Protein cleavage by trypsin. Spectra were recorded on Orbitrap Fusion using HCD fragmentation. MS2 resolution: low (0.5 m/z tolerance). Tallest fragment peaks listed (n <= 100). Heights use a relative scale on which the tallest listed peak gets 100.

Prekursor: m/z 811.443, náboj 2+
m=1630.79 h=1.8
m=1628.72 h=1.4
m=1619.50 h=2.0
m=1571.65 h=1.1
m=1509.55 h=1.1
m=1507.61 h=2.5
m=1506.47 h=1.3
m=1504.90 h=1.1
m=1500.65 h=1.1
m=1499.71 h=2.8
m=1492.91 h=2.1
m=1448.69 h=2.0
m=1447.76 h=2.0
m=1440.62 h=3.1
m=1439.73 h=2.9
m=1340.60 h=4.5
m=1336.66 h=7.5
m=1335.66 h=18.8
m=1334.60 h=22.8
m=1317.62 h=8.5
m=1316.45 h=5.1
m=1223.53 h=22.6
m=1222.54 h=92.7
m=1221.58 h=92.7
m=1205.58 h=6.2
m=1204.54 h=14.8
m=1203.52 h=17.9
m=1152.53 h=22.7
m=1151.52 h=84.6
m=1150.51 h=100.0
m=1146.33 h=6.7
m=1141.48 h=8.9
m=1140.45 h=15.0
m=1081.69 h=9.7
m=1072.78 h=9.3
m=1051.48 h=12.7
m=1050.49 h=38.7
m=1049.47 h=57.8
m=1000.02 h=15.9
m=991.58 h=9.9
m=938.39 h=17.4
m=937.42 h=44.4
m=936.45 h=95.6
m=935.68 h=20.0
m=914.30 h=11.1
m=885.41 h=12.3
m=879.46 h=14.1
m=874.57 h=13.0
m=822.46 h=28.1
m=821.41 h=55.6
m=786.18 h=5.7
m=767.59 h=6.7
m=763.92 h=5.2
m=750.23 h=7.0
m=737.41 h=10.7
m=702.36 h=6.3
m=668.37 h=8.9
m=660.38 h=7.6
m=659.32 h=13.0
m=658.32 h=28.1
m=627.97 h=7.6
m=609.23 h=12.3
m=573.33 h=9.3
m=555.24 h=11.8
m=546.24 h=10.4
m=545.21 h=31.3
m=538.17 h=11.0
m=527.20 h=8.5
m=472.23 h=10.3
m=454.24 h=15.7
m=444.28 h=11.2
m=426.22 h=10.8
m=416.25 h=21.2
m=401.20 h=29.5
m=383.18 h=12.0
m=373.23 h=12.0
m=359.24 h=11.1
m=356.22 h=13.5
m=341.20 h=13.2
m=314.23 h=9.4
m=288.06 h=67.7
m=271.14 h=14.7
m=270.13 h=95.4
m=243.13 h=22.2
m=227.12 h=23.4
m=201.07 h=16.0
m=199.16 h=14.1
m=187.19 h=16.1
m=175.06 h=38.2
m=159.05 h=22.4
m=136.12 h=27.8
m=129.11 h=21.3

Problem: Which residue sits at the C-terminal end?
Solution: Arginine [R].

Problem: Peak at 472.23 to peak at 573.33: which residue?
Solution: Spacing 101.10 -> threonine (T), residue mass 101.05.

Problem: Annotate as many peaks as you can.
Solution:
* 416.25 = y3 +QLR
* 545.21 = y4 +E
* 658.32 = y5 +L
* 821.41 = y6 +Y
* 936.45 = y7 +D
* 1049.47 = y8 +L
* 1150.51 = y9 +T
* 1221.58 = y10 +A
* 401.20 = b4
* 472.23 = b5 +A
* 573.33 = b6 +T
* 527.20 = y4-H2O
* 383.18 = b4-H2O
* 454.24 = b5-H2O
* 555.24 = b6-H2O
* 668.37 = b7-H2O
* 373.23 = a4
* 444.28 = a5
* 175.06 = y1 or b2
* 270.13 = b3-H2O or y2-H2O
* 288.06 = b3 or y2
* 1317.62 = b12-NH3 or y11-NH3
* 1334.60 = b12 or y11
* 136.12 = imm(Y)
* 546.24 = y4 M+1
* 659.32 = y5 M+1
* 822.46 = y6 M+1
* 937.42 = y7 M+1
* 1050.49 = y8 M+1
* 1151.52 = y9 M+1

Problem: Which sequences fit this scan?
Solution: {"SSLLATLDYLEQLR": "near certain"}

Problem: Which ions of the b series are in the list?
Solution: b4, b5 and b6.

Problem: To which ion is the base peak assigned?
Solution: Peak at m/z 1150.51, assigned y9: the last 9 residues (TLDYLEQLR), charge 1+.